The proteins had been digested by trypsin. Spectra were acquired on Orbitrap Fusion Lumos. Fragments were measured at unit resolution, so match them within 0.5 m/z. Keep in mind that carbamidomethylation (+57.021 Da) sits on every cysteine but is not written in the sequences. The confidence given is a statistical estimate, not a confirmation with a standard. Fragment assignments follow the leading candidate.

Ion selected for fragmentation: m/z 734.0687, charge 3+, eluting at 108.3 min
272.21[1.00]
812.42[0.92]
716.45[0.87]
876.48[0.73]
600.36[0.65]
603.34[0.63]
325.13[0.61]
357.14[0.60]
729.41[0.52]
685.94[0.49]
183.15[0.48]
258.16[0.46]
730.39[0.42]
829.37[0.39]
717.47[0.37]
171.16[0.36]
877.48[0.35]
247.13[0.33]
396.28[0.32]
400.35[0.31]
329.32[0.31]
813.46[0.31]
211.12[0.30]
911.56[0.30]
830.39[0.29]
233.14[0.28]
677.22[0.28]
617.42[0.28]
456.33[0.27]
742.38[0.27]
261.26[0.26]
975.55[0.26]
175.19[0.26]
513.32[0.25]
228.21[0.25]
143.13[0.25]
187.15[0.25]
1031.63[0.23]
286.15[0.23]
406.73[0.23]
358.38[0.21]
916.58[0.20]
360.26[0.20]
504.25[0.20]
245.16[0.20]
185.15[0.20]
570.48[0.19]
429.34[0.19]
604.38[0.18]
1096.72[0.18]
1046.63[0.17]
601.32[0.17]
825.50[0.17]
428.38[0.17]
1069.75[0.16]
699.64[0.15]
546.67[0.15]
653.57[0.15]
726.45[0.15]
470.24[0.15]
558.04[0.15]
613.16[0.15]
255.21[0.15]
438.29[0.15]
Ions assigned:
175.19,y1 +R
272.21,y2 +P
400.35,y3 +Q
513.32,y4 +L
600.36,y5 +S
729.41,y6 +E
876.48,y7 +M[Oxidation]
975.55,y8 +V
1046.63,y9 +A
685.94,y12^2 +PLN
742.38,y13^2 +L
171.16,b2 +VA
228.21,b3 +G
357.14,b4 +E
456.33,b5 +V
603.34,b6 +F
716.45,b7 +I
829.37,b8 +L
613.16,b12^2
255.21,y2-NH3
438.29,b5-H2O
653.57,b13-H2O^2
143.13,a2
601.32,y5 13C
604.38,b6 13C
717.47,b7 13C
877.48,y7 13C
Best hit: VAGEVFILPLNAVM[Oxidation]ESLQPR as its M+1 isotope
ID confidence: strong
Could also be: AREQVSAAVIEFVQAMPVVR (very weak)
Mods: oxidation on M14 | Molecular formula: C99H163N25O29S | Calculated mass: 2198.1769 Da | Matched intensity: 50% | Bonds covered: 16 of 19 | Residues whose order the peaks leave open: V1-A2, P9-N11